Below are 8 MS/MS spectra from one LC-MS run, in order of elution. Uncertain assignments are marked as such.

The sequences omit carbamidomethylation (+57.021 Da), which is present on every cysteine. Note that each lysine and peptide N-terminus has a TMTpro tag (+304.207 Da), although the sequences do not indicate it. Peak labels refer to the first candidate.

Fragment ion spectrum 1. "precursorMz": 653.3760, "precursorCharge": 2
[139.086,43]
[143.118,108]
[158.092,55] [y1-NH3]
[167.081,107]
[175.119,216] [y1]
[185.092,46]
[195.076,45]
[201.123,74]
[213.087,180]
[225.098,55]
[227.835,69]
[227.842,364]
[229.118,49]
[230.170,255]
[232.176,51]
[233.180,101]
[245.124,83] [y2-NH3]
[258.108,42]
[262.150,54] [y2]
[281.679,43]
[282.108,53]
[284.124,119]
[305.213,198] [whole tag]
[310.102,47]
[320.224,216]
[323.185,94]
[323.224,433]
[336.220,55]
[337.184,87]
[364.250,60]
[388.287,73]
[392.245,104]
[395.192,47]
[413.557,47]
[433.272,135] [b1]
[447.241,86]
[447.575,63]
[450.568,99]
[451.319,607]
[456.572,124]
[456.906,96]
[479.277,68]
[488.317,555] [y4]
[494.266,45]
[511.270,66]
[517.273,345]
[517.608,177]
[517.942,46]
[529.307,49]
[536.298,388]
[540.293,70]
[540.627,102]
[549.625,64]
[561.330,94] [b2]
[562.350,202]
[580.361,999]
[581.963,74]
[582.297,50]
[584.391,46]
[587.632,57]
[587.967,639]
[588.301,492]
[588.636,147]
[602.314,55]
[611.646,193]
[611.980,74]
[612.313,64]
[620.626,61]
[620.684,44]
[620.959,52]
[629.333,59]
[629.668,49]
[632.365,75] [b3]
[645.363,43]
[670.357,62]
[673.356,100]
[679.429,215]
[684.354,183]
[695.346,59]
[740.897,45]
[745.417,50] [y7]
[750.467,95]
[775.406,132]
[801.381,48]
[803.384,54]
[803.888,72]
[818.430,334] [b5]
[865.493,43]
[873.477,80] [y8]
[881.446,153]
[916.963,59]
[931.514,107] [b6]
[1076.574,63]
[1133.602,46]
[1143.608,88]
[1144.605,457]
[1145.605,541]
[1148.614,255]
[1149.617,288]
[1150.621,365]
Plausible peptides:
- QQAADLISR: 90%

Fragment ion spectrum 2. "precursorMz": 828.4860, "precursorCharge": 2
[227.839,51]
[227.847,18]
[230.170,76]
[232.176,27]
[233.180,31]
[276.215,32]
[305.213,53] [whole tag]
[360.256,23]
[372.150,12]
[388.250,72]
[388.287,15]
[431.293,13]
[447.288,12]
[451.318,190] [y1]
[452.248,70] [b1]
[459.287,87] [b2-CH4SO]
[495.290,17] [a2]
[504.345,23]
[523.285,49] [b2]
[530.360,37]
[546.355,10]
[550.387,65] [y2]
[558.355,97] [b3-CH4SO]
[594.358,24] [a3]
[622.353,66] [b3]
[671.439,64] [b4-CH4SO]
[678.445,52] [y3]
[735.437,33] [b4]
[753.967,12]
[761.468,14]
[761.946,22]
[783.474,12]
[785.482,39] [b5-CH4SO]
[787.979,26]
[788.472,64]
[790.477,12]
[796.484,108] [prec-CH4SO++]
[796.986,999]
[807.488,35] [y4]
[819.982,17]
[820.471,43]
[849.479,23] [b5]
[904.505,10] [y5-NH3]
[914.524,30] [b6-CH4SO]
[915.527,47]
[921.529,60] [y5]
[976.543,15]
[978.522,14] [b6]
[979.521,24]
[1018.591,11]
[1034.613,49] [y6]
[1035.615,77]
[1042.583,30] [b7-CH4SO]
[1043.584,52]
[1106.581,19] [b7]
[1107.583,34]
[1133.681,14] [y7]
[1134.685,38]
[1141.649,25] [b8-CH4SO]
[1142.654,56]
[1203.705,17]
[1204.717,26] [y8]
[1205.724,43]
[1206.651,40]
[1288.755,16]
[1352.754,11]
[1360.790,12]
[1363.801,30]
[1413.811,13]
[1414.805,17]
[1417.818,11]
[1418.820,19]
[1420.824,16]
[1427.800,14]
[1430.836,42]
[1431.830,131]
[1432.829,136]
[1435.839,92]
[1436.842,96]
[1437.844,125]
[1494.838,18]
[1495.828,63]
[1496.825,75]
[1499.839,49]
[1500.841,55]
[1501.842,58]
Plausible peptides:
- M[Oxidation]AVLNEQVK: 99%

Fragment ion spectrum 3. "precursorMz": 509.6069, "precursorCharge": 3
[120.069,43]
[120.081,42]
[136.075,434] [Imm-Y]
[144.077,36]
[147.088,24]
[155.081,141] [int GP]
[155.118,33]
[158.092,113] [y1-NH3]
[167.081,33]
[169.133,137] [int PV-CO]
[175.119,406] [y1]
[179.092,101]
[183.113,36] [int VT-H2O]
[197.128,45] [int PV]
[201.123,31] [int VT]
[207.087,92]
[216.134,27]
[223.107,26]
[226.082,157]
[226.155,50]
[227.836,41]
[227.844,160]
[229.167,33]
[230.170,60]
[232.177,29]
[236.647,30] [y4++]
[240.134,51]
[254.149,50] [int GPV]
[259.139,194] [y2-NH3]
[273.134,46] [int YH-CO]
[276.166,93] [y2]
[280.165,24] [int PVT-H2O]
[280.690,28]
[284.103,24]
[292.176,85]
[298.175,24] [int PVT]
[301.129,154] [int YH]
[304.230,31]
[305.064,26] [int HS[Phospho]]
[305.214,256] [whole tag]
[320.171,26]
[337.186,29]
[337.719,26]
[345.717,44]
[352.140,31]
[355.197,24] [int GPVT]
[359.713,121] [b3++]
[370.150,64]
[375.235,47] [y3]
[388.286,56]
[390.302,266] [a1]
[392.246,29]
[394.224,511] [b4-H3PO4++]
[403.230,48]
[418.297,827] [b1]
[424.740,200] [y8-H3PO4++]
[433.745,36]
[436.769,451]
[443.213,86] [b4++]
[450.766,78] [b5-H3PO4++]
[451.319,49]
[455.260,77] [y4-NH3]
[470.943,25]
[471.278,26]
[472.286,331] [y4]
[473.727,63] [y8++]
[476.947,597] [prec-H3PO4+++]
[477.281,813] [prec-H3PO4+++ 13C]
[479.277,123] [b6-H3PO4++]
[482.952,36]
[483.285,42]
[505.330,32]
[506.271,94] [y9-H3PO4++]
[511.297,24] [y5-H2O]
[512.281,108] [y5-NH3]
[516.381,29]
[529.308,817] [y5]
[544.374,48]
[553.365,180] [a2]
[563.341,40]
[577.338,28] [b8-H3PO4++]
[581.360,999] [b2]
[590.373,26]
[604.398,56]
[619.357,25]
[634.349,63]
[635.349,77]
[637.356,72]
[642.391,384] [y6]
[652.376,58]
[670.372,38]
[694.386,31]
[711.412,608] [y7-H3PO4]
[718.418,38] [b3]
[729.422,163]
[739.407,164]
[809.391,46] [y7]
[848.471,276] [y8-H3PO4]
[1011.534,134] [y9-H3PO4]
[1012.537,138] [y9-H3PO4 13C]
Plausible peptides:
- LYHS[Phospho]LGPVTR: 99%

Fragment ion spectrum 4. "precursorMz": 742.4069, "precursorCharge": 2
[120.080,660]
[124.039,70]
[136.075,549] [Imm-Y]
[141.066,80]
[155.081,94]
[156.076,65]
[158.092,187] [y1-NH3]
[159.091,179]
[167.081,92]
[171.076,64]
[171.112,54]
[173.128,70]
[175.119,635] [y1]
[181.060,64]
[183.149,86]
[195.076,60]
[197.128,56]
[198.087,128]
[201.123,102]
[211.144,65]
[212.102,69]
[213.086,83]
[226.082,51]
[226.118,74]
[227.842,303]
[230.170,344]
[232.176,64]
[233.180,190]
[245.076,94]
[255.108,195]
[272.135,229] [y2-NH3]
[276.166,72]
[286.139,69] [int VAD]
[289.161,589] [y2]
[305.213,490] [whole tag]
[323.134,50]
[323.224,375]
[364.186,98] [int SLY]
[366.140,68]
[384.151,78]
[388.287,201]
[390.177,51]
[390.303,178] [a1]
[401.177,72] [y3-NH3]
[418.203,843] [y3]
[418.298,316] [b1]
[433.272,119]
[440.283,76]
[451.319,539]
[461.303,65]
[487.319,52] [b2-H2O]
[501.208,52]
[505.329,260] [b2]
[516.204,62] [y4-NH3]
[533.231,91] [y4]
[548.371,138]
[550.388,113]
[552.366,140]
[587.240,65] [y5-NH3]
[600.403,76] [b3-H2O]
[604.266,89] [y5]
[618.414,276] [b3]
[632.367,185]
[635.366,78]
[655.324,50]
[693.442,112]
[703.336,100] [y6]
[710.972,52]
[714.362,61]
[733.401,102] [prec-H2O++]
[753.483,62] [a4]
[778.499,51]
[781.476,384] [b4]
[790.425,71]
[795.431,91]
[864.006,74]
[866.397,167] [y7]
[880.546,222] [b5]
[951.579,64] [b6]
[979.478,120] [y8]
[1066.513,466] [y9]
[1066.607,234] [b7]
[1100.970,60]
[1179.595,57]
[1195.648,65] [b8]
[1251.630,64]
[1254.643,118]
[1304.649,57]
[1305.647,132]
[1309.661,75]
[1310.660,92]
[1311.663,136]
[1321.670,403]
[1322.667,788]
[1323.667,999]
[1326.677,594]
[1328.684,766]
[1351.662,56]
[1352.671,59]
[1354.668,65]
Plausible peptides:
- LSLYVADENR: 99%

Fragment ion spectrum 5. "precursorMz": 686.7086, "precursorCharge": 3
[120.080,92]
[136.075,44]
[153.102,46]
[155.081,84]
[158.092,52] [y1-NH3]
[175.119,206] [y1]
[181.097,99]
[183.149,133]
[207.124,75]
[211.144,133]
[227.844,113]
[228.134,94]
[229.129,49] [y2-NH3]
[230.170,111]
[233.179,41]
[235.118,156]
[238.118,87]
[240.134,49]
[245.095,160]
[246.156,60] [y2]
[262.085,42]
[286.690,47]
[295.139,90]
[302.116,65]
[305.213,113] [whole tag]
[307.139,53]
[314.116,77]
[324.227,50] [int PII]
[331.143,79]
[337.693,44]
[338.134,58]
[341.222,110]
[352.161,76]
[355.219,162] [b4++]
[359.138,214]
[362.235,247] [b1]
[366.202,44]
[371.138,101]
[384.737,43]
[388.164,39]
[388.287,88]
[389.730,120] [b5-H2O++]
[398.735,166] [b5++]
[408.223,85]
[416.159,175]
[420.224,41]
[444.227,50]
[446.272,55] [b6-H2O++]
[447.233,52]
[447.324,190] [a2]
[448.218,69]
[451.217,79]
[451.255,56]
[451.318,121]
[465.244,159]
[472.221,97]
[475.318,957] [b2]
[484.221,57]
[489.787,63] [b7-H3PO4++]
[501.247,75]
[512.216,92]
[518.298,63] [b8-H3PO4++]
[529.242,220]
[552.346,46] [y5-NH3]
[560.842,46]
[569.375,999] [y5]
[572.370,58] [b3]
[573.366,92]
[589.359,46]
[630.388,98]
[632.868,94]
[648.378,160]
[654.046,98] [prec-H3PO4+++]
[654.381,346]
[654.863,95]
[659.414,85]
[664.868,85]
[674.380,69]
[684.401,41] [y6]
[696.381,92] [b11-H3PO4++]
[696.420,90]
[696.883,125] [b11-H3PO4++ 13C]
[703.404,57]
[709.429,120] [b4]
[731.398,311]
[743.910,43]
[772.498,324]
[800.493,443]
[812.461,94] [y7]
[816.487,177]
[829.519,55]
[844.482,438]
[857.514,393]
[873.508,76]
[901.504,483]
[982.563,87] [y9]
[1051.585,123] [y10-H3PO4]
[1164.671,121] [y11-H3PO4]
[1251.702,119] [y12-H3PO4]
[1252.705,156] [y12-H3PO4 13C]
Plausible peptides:
- GIPHSLS[Phospho]GLQDPIIAR: 80%
- GIPHS[Phospho]LSGLQDPIIAR: 20%

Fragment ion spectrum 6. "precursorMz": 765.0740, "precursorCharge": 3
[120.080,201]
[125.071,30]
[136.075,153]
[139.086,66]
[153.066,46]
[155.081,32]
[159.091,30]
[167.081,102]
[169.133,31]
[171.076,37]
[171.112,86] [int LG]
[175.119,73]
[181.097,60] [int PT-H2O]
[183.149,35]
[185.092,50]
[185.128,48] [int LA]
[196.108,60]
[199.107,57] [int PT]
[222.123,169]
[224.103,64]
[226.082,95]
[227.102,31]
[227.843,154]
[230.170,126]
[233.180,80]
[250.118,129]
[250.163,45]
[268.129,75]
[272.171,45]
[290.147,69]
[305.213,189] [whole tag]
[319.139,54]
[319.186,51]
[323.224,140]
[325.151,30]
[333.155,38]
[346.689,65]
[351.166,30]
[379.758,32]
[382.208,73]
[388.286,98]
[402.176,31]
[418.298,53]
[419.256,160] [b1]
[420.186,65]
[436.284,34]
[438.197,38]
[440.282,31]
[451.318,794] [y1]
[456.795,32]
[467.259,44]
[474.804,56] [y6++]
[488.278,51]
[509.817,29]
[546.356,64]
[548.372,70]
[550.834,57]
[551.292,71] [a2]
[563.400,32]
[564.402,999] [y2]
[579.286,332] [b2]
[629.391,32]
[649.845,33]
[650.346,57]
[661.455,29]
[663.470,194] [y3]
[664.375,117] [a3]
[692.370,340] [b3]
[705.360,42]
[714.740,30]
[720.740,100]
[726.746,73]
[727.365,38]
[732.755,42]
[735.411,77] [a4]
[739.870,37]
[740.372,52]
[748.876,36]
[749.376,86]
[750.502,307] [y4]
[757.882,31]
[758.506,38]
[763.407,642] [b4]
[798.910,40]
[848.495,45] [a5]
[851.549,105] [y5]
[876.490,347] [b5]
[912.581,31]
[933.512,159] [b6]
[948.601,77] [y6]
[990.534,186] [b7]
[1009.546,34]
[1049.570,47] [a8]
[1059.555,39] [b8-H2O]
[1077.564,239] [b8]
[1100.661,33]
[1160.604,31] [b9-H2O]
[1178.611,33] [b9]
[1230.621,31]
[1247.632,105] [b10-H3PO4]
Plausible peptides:
- NCLALGGSTS[Phospho]PTSVIK: 98%

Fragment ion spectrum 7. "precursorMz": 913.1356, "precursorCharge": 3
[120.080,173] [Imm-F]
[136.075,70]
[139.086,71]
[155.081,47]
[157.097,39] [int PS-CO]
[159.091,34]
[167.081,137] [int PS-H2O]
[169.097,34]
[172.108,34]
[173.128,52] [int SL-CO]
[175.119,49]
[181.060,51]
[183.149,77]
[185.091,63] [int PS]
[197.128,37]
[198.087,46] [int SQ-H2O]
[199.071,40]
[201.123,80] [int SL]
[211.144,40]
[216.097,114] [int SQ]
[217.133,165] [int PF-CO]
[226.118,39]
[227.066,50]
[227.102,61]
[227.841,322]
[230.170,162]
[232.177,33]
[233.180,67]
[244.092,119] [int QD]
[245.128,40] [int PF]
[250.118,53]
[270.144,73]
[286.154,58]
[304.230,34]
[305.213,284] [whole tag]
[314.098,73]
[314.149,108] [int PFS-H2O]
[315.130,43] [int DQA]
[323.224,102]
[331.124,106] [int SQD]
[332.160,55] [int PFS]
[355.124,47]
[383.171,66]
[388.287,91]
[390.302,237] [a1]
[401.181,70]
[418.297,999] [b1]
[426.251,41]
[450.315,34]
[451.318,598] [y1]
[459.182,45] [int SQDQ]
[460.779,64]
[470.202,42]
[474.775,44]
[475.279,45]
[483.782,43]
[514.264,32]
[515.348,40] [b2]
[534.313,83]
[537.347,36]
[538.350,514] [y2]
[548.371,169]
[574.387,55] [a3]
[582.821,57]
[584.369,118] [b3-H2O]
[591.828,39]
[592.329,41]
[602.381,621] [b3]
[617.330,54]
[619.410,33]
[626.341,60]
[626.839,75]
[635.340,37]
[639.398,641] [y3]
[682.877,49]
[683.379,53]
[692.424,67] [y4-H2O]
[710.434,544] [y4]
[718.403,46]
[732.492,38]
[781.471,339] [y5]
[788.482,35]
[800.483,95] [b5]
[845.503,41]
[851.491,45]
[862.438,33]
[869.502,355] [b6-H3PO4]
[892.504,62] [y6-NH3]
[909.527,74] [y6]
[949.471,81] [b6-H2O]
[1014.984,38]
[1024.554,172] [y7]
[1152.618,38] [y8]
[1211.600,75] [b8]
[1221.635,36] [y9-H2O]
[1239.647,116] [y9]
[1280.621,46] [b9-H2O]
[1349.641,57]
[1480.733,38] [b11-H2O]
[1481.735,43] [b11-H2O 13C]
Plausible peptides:
- LPSPTS[Phospho]PFSSLSQDQAATSK: 95%

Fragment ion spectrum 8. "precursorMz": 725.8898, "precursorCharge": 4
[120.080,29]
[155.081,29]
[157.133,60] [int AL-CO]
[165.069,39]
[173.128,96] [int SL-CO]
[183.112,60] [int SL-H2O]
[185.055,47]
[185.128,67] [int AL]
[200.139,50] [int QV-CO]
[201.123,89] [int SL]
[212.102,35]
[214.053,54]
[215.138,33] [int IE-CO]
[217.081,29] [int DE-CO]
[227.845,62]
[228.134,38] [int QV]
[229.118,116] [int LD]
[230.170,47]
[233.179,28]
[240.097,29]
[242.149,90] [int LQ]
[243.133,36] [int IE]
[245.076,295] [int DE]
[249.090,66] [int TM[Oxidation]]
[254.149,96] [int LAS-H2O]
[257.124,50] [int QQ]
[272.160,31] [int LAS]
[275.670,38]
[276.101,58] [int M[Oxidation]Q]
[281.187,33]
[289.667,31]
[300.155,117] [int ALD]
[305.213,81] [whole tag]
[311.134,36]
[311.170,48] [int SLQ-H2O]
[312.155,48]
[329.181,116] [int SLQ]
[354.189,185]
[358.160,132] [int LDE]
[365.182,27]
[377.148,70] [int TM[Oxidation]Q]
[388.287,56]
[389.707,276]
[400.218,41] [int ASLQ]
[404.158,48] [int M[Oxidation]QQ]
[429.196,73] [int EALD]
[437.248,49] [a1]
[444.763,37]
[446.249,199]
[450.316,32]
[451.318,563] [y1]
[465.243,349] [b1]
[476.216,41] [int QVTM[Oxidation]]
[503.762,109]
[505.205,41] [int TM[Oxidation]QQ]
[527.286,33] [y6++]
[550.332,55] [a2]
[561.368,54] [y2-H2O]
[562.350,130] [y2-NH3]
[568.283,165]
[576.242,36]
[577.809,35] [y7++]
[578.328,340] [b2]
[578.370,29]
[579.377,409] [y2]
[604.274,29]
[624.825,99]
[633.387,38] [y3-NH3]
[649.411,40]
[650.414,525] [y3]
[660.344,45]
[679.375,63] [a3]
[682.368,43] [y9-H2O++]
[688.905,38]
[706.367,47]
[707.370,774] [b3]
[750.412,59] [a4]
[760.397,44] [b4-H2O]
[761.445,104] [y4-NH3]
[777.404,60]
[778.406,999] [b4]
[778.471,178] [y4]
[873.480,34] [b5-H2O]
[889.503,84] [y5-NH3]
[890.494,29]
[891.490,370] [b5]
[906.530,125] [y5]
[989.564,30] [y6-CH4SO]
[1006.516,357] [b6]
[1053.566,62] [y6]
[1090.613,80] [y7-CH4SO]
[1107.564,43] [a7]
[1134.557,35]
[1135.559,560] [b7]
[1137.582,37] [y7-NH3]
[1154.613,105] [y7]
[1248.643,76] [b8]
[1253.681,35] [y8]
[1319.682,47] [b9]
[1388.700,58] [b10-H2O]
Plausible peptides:
- CIEALDELASLQVTM[Oxidation]QQAQK: 99%

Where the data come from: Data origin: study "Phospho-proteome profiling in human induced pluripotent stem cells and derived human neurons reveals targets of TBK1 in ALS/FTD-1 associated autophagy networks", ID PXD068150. In terms of species, the sample is from Homo sapiens. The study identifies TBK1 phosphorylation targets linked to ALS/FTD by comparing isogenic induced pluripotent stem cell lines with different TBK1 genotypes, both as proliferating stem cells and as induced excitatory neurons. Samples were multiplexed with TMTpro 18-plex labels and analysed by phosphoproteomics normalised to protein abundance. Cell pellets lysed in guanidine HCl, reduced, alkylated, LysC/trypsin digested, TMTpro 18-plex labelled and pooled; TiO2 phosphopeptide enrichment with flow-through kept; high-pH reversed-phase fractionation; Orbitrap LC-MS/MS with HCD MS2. Recorded for this sample: method: TMTpro 18-plex, Orbitrap HCD MS2. Peptides were produced with trypsin as the protease. Peptide fragmentation: HCD.